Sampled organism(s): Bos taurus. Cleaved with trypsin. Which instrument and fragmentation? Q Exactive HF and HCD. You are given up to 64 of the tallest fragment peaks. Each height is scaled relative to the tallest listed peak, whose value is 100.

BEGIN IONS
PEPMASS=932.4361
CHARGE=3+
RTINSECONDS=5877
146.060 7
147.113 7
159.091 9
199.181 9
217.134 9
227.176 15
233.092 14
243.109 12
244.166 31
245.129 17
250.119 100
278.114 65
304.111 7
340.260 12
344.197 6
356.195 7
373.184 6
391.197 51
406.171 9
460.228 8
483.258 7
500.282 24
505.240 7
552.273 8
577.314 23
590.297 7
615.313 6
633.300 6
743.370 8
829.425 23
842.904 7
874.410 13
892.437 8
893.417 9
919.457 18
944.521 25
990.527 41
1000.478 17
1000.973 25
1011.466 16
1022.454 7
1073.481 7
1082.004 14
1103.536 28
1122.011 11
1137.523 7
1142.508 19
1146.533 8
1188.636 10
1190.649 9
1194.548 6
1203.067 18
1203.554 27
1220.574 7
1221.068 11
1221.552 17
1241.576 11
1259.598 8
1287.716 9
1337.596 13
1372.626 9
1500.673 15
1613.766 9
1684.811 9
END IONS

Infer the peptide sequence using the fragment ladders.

In neutral form, the 3+ precursor at m/z 932.4361 has a mass of 2794.286 Da.

y-ion ladder, read starting at the C-terminus, from H2O plus a proton (19.018):
y1 147.113: +128.095 = K
y2 244.166: +97.053 = P
y4 500.282: +256.116 = a mass that would fit Q + Q
y5 615.313: +115.031 = D
y6 743.370: +128.057 = Q
y7 874.410: +131.040 = M
y8 1011.466: +137.056 = H
y9 1142.508: +131.042 = M
y10 1241.576: +99.068 = V
y11 1372.626: +131.050 = M
y12 1500.673: +128.047 = Q
y13 1613.766: +113.093 = L/I
y14 1684.811: +71.045 = A
Spacing between the final y ion and MH+: 1110.48 = residues left unassigned

b series, N-terminal end first, starting from the mass of a proton (1.007):
b2 278.114: +277.107 = a mass that would fit N + Y
b3 391.197: +113.083 = L/I
b4 505.240: +114.043 = N
b5 633.300: +128.060 = Q

Between the cleavages of b 633.300 and y 1684.811, by the precursor mass: 478.19 = residues left unassigned

So far the sequence reads [277.107]LNQ[478.19]ALQMVMHMQD[256.116]PK, with masses in place of the unread parts. Each L may be isoleucine.

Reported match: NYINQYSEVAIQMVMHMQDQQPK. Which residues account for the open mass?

277.107 Da is NY, whose residues add up to 277.106.
478.19 Da is YSEV, whose residues add up to 478.206.
256.116 Da is QQ, whose residues add up to 256.117.
Calculated mass 2794.288 Da; observed 2794.286 Da.

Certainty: near certain
What each peak is: y(1) +K = 147.113; y(2) +P = 244.166; y(4) +QQ = 500.282; y(5) +D = 615.313; y(6) +Q = 743.370; y(7) +M = 874.410; y(8) +H = 1011.466; y(9) +M = 1142.508; y(10) +V = 1241.576; y(11) +M = 1372.626; y(12) +Q = 1500.673; y(13) +I = 1613.766; y(14) +A = 1684.811; y(14)^2 = 842.904; y(15)^2 +V = 892.437; y(17)^2 +SE = 1000.478; y(18)^2 +Y = 1082.004; y(20)^2 +NQ = 1203.067; y(21)^2 +I = 1259.598; b(2) +NY = 278.114; b(3) +I = 391.197; b(4) +N = 505.240; b(5) +Q = 633.300; y(4)-NH3 = 483.258; y(19)-NH3^2 = 1137.523; y(20)-NH3^2 = 1194.548; b(3)-H2O = 373.184; a(2) = 250.119; int. NQ = 243.109; int. INQ = 356.195; int. NQY = 406.171; y(17)^2 13C = 1000.973
Probable co-eluting peptide: KIGYNPATVPFVPISGWHGDNMLEPSPNMPWFK (4+), giving y(4) = 577.314; b(9) = 944.521; y(9) = 1103.536; b(11) = 1188.636; b(12) = 1287.716